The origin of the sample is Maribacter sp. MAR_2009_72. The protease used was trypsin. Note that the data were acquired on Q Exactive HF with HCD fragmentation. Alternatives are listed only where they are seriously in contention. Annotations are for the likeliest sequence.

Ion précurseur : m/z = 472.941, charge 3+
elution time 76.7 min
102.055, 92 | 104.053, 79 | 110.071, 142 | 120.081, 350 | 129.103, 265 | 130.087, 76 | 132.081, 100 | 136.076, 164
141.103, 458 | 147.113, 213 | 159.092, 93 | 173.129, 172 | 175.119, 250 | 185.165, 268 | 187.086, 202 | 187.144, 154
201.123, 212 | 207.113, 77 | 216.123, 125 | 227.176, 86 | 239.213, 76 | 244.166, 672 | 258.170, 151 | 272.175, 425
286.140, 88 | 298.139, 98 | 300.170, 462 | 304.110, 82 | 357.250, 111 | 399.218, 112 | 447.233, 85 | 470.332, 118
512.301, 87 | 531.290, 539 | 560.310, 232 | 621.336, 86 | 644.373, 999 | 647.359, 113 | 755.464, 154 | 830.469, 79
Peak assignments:
244.166,y2
120.081,imm F
129.103,y1-H2O
147.113,y1
755.464,y7
470.332,y4
357.250,y3
286.140,int(LGD)
130.087,y1-NH3
Proposed peptides:
1. GGLSFSLGDIIIPK [90%]
Modified residues: none
Chemical formula: C66H109N15O19
Theoretical neutral mass: 1415.8024 Da
Bonds covered: 5 of 13
Protein match: DNA-directed RNA polymerase subunit beta' (rpoC, A0ABU7IWX8)